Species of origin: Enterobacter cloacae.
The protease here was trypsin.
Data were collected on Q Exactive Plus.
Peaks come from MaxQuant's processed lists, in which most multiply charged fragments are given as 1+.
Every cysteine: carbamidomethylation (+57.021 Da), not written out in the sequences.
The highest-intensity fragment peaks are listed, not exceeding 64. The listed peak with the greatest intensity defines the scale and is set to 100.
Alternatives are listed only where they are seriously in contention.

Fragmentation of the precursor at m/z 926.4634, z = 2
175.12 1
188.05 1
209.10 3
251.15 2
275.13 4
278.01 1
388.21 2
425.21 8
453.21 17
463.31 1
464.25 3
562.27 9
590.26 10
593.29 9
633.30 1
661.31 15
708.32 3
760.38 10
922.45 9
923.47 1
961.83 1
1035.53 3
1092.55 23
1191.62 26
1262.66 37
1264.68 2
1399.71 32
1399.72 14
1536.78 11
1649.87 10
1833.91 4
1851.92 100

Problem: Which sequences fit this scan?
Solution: SDIHHAVGITLDESTTR (confidence 99%)

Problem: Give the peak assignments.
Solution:
m/z 175.12: y_1
m/z 209.10: HA internal
m/z 251.15: IH internal
m/z 275.13: HH internal
m/z 388.21: IHH internal
m/z 425.21: a_4
m/z 453.21: b_4
m/z 464.25: y_4
m/z 562.27: a_5
m/z 590.26: b_5
m/z 593.29: y_5
m/z 633.30: a_6
m/z 661.31: b_6
m/z 708.32: y_6
m/z 760.38: b_7
m/z 922.45: y_8
m/z 923.47: y_8 13C
m/z 1035.53: y_9
m/z 1092.55: y_10
m/z 1191.62: y_11
m/z 1262.66: y_12
m/z 1399.71: y_13
m/z 1536.78: y_14
m/z 1649.87: y_15
m/z 1851.92: prec

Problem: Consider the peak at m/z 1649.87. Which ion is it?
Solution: It is y_15 at m/z 1649.87: the last 15 residues (IHHAVGITLDESTTR), charge 1+.

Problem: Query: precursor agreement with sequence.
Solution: Calculated m/z 926.4634 implies an error of 0.0 ppm.